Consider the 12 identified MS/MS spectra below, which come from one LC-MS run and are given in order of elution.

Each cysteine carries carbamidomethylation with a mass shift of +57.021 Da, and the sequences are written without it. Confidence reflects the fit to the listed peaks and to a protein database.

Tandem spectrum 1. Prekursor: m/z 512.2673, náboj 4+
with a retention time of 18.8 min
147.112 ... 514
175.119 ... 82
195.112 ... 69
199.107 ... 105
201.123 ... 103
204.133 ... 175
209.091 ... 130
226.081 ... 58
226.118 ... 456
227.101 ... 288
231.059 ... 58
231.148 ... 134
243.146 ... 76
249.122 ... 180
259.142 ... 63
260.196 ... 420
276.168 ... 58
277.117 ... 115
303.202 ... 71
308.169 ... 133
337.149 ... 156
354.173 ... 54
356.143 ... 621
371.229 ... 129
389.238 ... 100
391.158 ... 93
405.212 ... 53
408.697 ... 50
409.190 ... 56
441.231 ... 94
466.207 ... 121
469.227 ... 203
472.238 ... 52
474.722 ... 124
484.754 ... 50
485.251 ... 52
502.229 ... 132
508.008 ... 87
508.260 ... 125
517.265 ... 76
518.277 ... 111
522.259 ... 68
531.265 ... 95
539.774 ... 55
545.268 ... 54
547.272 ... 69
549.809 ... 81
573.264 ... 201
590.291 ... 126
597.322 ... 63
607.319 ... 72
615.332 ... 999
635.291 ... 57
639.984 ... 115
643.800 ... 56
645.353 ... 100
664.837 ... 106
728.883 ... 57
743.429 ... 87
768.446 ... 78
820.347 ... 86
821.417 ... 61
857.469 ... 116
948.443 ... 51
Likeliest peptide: KFENAKDDLQNKPEEIK [99%]
Mass error: -1.4 ppm; Protein: Elongation factor Ts, chloroplastic (tsf, Q9TK50); Residues: 127-143; Taxon: Phaeodactylum tricornutum
Interpreted peaks: 147.112: y(1), 260.196: y(2), 389.238: y(3), 518.277: y(4), 615.332: y(5), 308.169: y(5)(2+), 743.429: y(6), 857.469: y(7), 549.809: y(9)(2+), 607.319: y(10)(2+), 664.837: y(11)(2+), 728.883: y(12)(2+), 821.417: y(14)(2+), 639.984: y(16)(3+), 276.168: b(2), 405.212: b(3), 590.291: b(5), 948.443: b(8), 474.722: b(8)(2+), 531.265: b(9)(2+), 371.229: y(3)-H2O, 597.322: y(5)-H2O, 484.754: y(8)-NH3(2+), 259.142: b(2)-NH3, 502.229: b(4)-NH3, 573.264: b(5)-NH3, 408.697: b(7)-NH3(2+), 466.207: b(8)-NH3(2+), 522.259: b(9)-H2O(2+), 643.800: b(11)-NH3(2+), 508.008: parent-NH3(4+), 199.107: int PE-CO, 209.091: int PE-H2O, 227.101: int PE, 231.059: int DD, 243.146: int NK, 249.122: int FE-CO, 277.117: int FE, 356.143: int PEE, 391.158: int FEN, 469.227: int PEEI, 472.238: int KDDL, 485.251: y(8)-NH3(2+) isotope, 508.260: parent-NH3(4+) isotope

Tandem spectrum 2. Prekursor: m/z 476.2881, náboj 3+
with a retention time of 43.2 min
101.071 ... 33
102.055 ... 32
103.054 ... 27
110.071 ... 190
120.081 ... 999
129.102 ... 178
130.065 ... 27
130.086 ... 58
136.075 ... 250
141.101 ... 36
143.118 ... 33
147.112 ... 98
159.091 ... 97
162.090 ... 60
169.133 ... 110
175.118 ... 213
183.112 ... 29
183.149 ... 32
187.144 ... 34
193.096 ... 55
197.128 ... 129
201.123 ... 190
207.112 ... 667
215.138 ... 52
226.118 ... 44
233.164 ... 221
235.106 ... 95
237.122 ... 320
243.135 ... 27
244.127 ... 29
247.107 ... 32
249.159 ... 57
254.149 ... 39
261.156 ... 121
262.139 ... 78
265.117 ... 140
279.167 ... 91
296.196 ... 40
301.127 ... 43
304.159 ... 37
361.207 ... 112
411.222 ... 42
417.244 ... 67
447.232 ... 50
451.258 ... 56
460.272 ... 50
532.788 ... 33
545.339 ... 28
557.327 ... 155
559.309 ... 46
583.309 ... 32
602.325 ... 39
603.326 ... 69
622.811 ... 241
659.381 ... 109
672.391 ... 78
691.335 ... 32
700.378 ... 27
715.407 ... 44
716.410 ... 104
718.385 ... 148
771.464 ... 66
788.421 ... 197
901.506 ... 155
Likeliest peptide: TSLKEIVVPVVDK [90%]
Mass error: -1.3 ppm; Protein: Uncharacterized protein (PHATRDRAFT_22919, B7G964); Residues: 229-241; Taxon: Phaeodactylum tricornutum
Interpreted peaks: 147.112: y(1), 262.139: y(2), 361.207: y(3), 460.272: y(4), 557.327: y(5), 279.167: y(5)(2+), 559.309: b(5), 672.391: b(6), 771.464: b(7), 129.102: y(1)-H2O, 130.086: y(1)-NH3, 244.127: y(2)-H2O, 102.055: imm(E)

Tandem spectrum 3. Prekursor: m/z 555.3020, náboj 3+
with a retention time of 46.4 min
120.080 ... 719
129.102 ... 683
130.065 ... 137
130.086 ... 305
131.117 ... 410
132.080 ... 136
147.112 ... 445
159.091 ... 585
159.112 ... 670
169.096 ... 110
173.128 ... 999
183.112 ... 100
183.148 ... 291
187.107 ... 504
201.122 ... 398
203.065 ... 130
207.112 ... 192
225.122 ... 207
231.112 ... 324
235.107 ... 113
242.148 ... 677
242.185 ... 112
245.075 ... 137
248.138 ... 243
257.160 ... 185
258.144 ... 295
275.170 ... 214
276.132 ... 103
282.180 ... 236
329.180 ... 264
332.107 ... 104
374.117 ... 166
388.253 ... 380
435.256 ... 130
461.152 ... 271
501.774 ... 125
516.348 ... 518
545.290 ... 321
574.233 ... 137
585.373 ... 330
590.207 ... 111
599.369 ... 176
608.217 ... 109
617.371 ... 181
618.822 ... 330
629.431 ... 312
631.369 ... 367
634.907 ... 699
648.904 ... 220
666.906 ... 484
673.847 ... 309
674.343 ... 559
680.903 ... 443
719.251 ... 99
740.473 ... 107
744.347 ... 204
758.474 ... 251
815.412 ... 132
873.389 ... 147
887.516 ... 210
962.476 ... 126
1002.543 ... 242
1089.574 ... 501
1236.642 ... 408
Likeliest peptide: VSLQFSDEEIKLQK [99%]
Mass error: +0.8 ppm; Protein: ABC transporter domain-containing protein (PHATRDRAFT_27838, B7G0T6); Residues: 761-774; Taxon: Phaeodactylum tricornutum
Interpreted peaks: 147.112: y(1), 275.170: y(2), 388.253: y(3), 516.348: y(4), 629.431: y(5), 758.474: y(6), 887.516: y(7), 1002.543: y(8), 501.774: y(8)(2+), 1089.574: y(9), 545.290: y(9)(2+), 1236.642: y(10), 618.822: y(10)(2+), 187.107: b(2), 129.102: y(1)-H2O, 130.086: y(1)-NH3, 257.160: y(2)-H2O, 258.144: y(2)-NH3, 435.256: y(7)-H2O(2+), 673.847: y(11)-H2O(2+), 674.343: y(11)-NH3(2+), 169.096: b(2)-H2O, 282.180: b(3)-H2O, 159.112: a(2), 173.128: int SL-CO, 183.112: int SL-H2O, 201.122: int SL, 203.065: int SD, 207.112: int FS-CO, 235.107: int FS, 242.148: int LQ, 242.185: int IK, 245.075: int DE, 248.138: int QF-CO, 276.132: int QF, 329.180: int SLQ, 332.107: int SDE, 374.117: int DEE, 461.152: int SDEE, 120.080: imm(F)

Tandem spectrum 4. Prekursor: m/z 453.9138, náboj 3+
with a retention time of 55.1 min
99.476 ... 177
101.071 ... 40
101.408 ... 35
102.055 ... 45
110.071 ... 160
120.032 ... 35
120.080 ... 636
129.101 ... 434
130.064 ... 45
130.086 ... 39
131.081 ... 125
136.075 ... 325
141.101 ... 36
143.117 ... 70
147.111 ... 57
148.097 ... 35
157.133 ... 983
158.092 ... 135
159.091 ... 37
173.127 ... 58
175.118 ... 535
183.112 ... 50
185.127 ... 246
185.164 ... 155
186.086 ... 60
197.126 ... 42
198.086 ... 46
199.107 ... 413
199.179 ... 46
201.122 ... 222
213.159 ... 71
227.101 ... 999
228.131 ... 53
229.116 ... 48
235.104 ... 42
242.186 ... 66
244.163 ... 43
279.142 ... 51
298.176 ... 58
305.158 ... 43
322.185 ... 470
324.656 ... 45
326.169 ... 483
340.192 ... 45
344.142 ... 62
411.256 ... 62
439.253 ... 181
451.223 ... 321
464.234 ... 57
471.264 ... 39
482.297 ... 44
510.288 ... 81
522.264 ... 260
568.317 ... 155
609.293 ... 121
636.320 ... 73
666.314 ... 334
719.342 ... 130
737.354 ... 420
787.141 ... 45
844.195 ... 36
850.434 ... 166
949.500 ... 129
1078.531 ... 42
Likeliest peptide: ALPEVLAGSAEFR [99%]
Mass error: +0.1 ppm; Protein: J domain-containing protein (PHATRDRAFT_27039, B7FXR6); Residues: 248-260; Taxon: Phaeodactylum tricornutum
Interpreted peaks: 175.118: y(1), 322.185: y(2), 451.223: y(3), 522.264: y(4), 609.293: y(5), 666.314: y(6), 737.354: y(7), 850.434: y(8), 949.500: y(9), 1078.531: y(10), 185.127: b(2), 510.288: b(5), 158.092: y(1)-NH3, 305.158: y(2)-NH3, 324.656: y(6)-H2O(2+), 719.342: y(7)-H2O, 157.133: a(2), 482.297: a(5), 185.164: int VL-CO, 199.107: int PE-CO, 201.122: int EV-CO, 213.159: int VL, 227.101: int PE, 229.116: int EV, 326.169: int PEV, 439.253: int LPEV, 102.055: imm(E), 120.080: imm(F)

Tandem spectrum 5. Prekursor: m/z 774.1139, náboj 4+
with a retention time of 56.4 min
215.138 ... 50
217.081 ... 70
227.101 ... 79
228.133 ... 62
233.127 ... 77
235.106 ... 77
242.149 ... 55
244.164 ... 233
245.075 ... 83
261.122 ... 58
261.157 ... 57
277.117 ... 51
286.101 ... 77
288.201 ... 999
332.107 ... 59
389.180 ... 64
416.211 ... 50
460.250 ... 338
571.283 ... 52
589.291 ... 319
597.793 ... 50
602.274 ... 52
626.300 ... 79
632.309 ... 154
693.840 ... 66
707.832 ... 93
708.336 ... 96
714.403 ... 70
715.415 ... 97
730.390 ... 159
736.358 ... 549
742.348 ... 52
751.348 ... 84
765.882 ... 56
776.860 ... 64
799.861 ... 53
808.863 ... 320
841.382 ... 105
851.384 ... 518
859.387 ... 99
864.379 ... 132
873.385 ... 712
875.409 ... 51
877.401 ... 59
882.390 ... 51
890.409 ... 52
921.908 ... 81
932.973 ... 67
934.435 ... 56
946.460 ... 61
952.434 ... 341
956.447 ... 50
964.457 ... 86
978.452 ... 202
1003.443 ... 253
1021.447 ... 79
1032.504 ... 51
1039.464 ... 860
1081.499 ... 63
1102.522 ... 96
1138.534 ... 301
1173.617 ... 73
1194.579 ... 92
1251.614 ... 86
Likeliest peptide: AKSEGEM(ox)KGFLGYSDEPLVSTDFEGDLR [99%]
Mass error: -0.6 ppm; Protein: Glyceraldehyde-3-phosphate dehydrogenase (GapC1, Q9M7R4); Residues: 303-330; Taxon: Phaeodactylum tricornutum
Interpreted peaks: 288.201: y(2), 460.250: y(4), 589.291: y(5), 736.358: y(6), 851.384: y(7), 952.434: y(8), 1039.464: y(9), 1138.534: y(10), 416.211: b(4), 602.274: b(6), 877.401: b(8), 934.435: b(9), 1081.499: b(10), 1194.579: b(11), 597.793: b(11)(2+), 626.300: b(12)(2+), 707.832: b(13)(2+), 751.348: b(14)(2+), 808.863: b(15)(2+), 873.385: b(16)(2+), 921.908: b(17)(2+), 978.452: b(18)(2+), 571.283: y(5)-H2O, 1021.447: y(9)-H2O, 859.387: b(8)-H2O, 742.348: b(14)-H2O(2+), 799.861: b(15)-H2O(2+), 864.379: b(16)-H2O(2+), 217.081: int SE, 227.101: int EP, 245.075: int DE, 261.157: int FL, 277.117: int FE, 332.107: int SDE, 708.336: b(13)(2+) isotope

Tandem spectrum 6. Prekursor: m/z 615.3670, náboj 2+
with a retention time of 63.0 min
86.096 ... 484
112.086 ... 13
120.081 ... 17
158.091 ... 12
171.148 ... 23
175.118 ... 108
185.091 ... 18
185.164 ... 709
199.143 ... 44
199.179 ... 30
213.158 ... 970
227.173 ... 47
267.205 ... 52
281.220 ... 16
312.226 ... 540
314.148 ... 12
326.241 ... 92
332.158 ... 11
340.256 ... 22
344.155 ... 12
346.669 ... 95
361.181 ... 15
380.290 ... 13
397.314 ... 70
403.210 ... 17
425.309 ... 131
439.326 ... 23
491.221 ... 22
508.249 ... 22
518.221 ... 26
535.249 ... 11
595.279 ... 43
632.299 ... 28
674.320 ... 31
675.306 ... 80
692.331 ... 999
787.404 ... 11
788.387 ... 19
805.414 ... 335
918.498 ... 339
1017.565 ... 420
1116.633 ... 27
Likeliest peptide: IVVIIPSFGER [99%]
Mass error: +1.2 ppm; Protein: Cysteine synthase (CysK, B7S487); Residues: 302-312; Taxon: Phaeodactylum tricornutum
Interpreted peaks: 175.118: y(1), 361.181: y(3), 508.249: y(4), 595.279: y(5), 692.331: y(6), 346.669: y(6)(2+), 805.414: y(7), 403.210: y(7)(2+), 918.498: y(8), 1017.565: y(9), 1116.633: y(10), 213.158: b(2), 312.226: b(3), 425.309: b(4), 158.091: y(1)-NH3, 344.155: y(3)-NH3, 491.221: y(4)-NH3, 674.320: y(6)-H2O, 675.306: y(6)-NH3, 787.404: y(7)-H2O, 788.387: y(7)-NH3, 185.164: a(2), 397.314: a(4), 171.148: int VV-CO, 185.091: int PS, 199.143: int VV, 199.179: int II-CO, 227.173: int II, 314.148: int PSF-H2O, 326.241: int VII, 332.158: int PSF, 518.221: int PSFGE, 86.096: imm(L/I), 112.086: imm(R-NH3), 120.081: imm(F)

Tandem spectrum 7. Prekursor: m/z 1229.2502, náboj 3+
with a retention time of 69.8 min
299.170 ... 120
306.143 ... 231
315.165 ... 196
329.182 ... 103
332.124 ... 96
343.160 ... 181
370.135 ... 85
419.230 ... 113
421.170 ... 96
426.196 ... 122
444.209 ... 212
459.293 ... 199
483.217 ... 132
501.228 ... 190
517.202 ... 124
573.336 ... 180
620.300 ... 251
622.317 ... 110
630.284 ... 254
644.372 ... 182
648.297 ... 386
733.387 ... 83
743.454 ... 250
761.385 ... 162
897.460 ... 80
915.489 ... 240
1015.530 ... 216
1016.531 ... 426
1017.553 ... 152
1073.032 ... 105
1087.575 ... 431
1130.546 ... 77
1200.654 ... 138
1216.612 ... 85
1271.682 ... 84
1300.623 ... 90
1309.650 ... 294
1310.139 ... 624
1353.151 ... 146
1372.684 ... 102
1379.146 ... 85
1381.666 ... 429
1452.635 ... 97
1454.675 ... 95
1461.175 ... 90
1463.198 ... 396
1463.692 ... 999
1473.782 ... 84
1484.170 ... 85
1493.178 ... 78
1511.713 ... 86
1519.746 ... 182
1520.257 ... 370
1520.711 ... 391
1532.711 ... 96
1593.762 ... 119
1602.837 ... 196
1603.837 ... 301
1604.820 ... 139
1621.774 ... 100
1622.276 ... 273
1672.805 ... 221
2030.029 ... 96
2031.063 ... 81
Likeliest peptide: DGGITGFIYGSPNFDDGDRVETTAIATGDVANGGVVK [90%]
Mass error: -6.9 ppm; Protein: Uncharacterized protein (PHATRDRAFT_49618, B7GB85); Residues: 760-796; Taxon: Phaeodactylum tricornutum
Interpreted peaks: 459.293: y(5), 573.336: y(6), 644.372: y(7), 743.454: y(8), 915.489: y(10), 1016.531: y(11), 1087.575: y(12), 1200.654: y(13), 1271.682: y(14), 1473.782: y(16), 1602.837: y(17), 2030.029: y(21), 1015.530: y(21)(2+), 1073.032: y(22)(2+), 1130.546: y(23)(2+), 1309.650: y(26)(2+), 1353.151: y(27)(2+), 1381.666: y(28)(2+), 1463.198: y(29)(2+), 1519.746: y(30)(2+), 1621.774: y(32)(2+), 343.160: b(4), 444.209: b(5), 501.228: b(6), 648.297: b(7), 761.385: b(8), 1300.623: y(26)-H2O(2+), 1372.684: y(28)-H2O(2+), 1454.675: y(29)-NH3(2+), 426.196: b(5)-H2O, 483.217: b(6)-H2O, 630.284: b(7)-H2O, 315.165: a(4), 620.300: a(7), 733.387: a(8), 306.143: int TGF, 329.182: int GGIT, 419.230: int ITGF, 1463.692: y(29)(2+) isotope, 1520.257: y(30)(2+) isotope, 1603.837: y(17) isotope, 1622.276: y(32)(2+) isotope

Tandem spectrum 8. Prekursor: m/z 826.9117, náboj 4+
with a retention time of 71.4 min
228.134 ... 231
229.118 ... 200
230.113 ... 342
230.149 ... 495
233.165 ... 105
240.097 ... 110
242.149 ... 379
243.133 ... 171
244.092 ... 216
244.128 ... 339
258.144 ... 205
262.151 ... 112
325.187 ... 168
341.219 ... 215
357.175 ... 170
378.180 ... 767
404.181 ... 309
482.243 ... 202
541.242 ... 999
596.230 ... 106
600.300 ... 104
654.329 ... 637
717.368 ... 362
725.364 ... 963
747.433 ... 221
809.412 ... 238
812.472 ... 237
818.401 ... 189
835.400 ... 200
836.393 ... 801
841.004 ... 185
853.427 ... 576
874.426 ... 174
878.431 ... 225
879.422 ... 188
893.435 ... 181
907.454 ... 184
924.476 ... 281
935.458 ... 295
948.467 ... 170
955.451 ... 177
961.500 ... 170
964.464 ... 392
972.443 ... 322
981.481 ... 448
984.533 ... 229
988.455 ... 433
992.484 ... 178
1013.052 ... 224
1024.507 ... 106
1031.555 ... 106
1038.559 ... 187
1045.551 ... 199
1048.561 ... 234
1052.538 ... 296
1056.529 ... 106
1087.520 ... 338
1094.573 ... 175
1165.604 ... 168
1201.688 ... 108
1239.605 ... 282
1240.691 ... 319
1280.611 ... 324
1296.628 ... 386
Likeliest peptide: VLQGPSNEM(ox)PQVDKDQILSDLQQALYCAK [90%]
Mass error: +1.9 ppm; Protein: 6-phosphogluconate dehydrogenase, decarboxylating (PTTT1_LOCUS53781, A0A8J9TGI3); Residues: 99-127; Taxon: Phaeodactylum tricornutum
Interpreted peaks: 378.180: y(3), 541.242: y(4), 654.329: y(5), 725.364: y(6), 853.427: y(7), 981.481: y(8), 1094.573: y(9), 341.219: b(3), 972.443: b(9), 1296.628: b(12), 948.467: b(17)(2+), 836.393: y(7)-NH3, 964.464: y(8)-NH3, 874.426: y(15)-H2O(2+), 1045.551: y(18)-H2O(2+), 325.187: int PQV, 357.175: int DQI

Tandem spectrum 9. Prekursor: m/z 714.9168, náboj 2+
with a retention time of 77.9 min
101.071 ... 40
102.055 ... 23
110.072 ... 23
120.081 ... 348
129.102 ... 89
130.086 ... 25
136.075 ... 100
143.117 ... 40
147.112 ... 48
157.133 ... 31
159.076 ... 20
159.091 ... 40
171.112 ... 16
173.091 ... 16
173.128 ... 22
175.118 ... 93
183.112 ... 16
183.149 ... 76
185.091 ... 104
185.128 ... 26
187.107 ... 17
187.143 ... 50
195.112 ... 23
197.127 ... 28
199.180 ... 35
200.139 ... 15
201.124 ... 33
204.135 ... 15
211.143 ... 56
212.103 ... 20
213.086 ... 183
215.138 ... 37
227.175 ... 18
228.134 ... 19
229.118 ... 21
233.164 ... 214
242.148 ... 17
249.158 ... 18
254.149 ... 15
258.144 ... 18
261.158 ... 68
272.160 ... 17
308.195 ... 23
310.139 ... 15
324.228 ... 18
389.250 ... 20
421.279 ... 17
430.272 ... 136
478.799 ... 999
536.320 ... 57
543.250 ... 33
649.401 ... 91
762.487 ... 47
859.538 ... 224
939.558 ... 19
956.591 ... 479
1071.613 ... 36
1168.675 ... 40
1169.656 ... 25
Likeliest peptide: FLPDPPILFTLR [99%]
Mass error: +1.0 ppm; Protein: Uncharacterized protein (PTTT1_LOCUS4324, A0A8J9WZW6); Residues: 351-362; Taxon: Phaeodactylum tricornutum
Interpreted peaks: 175.118: y(1), 389.250: y(3), 536.320: y(4), 649.401: y(5), 762.487: y(6), 859.538: y(7), 430.272: y(7)(2+), 956.591: y(8), 478.799: y(8)(2+), 1071.613: y(9), 1168.675: y(10), 261.158: b(2), 939.558: y(8)-NH3, 233.164: a(2), 183.149: int LP-CO, 185.091: int PD-CO, 187.143: int TL-CO, 195.112: int PP, 197.127: int TL-H2O, 199.180: int IL-CO, 211.143: int LP, 213.086: int PD, 215.138: int TL, 227.175: int IL, 308.195: int PPI, 310.139: int PDP, 324.228: int PIL, 421.279: int PPIL, 120.081: imm(F)

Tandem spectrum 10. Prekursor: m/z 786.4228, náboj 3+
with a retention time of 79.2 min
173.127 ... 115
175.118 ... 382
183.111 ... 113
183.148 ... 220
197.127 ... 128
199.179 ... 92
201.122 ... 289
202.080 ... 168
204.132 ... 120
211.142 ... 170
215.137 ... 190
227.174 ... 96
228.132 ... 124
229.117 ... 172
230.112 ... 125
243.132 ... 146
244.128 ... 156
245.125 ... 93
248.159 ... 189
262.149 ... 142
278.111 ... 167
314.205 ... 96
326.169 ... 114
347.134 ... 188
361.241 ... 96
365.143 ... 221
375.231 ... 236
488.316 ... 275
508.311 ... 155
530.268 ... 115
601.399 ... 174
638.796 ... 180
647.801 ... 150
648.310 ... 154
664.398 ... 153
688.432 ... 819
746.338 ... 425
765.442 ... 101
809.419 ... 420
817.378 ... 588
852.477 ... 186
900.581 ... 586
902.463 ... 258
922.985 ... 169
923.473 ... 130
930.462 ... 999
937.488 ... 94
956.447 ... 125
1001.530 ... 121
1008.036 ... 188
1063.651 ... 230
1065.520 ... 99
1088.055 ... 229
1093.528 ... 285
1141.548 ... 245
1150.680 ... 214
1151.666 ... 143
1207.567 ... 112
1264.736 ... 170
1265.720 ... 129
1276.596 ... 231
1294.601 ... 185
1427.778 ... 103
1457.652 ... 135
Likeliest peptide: RFPETDAIYNSYLVSLLISR [99%]
Mass error: +1.6 ppm; Protein: Small ribosomal subunit protein uS7c (rps7, A0T0K5); Residues: 10-29; Taxon: Phaeodactylum tricornutum
Interpreted peaks: 175.118: y(1), 262.149: y(2), 375.231: y(3), 488.316: y(4), 601.399: y(5), 688.432: y(6), 900.581: y(8), 1063.651: y(9), 1150.680: y(10), 1427.778: y(12), 530.268: b(4), 746.338: b(6), 817.378: b(7), 930.462: b(8), 1093.528: b(9), 1207.567: b(10), 1294.601: b(11), 647.801: b(11)(2+), 1457.652: b(12), 245.125: y(2)-NH3, 1276.596: b(11)-H2O, 638.796: b(11)-H2O(2+), 902.463: a(8), 173.127: int SL-CO, 183.111: int SL-H2O, 199.179: int LL-CO, 201.122: int SL, 202.080: int NS, 227.174: int LL, 278.111: int YN, 314.205: int SLL, 347.134: int YNS-H2O, 365.143: int YNS

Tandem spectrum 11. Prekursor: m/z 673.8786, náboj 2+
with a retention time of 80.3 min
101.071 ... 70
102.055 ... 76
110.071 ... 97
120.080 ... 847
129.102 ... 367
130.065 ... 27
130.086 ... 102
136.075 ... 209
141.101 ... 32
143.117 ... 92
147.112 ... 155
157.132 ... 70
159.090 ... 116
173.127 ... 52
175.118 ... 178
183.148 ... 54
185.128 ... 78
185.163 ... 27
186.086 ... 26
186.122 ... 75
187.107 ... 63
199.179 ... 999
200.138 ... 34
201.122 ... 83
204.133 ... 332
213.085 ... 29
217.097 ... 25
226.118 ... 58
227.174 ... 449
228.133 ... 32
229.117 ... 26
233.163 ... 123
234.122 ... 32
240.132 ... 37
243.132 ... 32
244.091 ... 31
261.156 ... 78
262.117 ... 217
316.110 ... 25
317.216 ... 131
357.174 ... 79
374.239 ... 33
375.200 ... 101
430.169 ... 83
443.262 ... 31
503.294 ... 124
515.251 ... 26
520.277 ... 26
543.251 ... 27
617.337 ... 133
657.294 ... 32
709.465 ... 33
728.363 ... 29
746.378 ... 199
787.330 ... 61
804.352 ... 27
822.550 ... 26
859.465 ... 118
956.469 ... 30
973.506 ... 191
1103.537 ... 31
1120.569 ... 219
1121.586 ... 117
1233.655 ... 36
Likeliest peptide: LLFNLENWLGK [99%]
Mass error: +2.4 ppm; Protein: Aminotransferase class V domain-containing protein (PTTT1_LOCUS23032, A0A8J9X4V6); Residues: 291-301; Taxon: Phaeodactylum tricornutum
Interpreted peaks: 147.112: y(1), 204.133: y(2), 317.216: y(3), 503.294: y(4), 617.337: y(5), 746.378: y(6), 859.465: y(7), 973.506: y(8), 1120.569: y(9), 1233.655: y(10), 227.174: b(2), 374.239: b(3), 129.102: y(1)-H2O, 130.086: y(1)-NH3, 186.122: y(2)-H2O, 187.107: y(2)-NH3, 728.363: y(6)-H2O, 956.469: y(8)-NH3, 1103.537: y(9)-NH3, 199.179: a(2), 200.138: int NL-CO, 228.133: int NL, 233.163: int LF-CO, 234.122: int FN-CO, 243.132: int LE, 244.091: int EN, 261.156: int LF, 262.117: int FN, 357.174: int NLE, 375.200: int LFN, 430.169: int ENW, 543.251: int LENW, 102.055: imm(E), 120.080: imm(F), 159.090: imm(W)

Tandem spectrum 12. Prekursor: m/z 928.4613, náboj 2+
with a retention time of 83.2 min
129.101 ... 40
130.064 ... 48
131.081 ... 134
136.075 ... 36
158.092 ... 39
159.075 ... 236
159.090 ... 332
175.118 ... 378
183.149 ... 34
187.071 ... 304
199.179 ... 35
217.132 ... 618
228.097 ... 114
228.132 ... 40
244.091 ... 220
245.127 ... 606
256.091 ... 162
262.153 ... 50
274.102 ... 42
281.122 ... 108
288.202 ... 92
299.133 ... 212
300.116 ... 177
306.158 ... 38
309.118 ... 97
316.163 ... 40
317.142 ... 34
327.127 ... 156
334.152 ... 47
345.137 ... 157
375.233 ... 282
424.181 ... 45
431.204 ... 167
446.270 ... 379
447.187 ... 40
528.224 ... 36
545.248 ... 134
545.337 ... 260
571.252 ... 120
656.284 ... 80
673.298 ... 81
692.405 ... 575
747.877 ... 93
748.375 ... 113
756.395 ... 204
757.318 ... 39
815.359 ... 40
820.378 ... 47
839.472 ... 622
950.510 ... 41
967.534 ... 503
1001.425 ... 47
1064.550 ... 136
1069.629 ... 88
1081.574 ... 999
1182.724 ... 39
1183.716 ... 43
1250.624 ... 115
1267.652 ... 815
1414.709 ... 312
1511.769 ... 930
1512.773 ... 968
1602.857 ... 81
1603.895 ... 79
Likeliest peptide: ADGTPFWNQFFVASLR [99%]
Mass error: +1.5 ppm; Protein: PAS domain-containing protein (PTTT1_LOCUS11908, A0A8J9TH90); Residues: 81-96; Taxon: Phaeodactylum tricornutum
Interpreted peaks: 175.118: y(1), 288.202: y(2), 375.233: y(3), 446.270: y(4), 545.337: y(5), 692.405: y(6), 839.472: y(7), 967.534: y(8), 1081.574: y(9), 1267.652: y(10), 1414.709: y(11), 1511.769: y(12), 756.395: y(12)(2+), 187.071: b(2), 244.091: b(3), 345.137: b(4), 158.092: y(1)-NH3, 950.510: y(8)-NH3, 1064.550: y(9)-NH3, 1250.624: y(10)-NH3, 747.877: y(12)-NH3(2+), 327.127: b(4)-H2O, 424.181: b(5)-H2O, 571.252: b(6)-H2O, 159.075: a(2), 317.142: a(4), 217.132: int PF-CO, 245.127: int PF, 256.091: int DGT-H2O, 274.102: int DGT, 306.158: int FW-CO, 334.152: int FW, 431.204: int PFW, 545.248: int PFWN, 820.378: int PFWNQF, 159.090: imm(W), 748.375: y(12)-NH3(2+) isotope, 1512.773: y(12) isotope

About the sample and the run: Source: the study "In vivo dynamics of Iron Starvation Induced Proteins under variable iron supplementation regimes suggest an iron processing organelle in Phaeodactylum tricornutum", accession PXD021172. The biological source of the sample is Phaeodactylum tricornutum. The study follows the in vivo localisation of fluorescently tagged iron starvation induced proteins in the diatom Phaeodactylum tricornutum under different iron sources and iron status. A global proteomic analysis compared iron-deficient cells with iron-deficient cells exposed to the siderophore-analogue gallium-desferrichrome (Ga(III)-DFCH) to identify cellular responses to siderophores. The sample: material: cells. Digestion enzyme: trypsin. Analysis was carried out on Q Exactive Plus.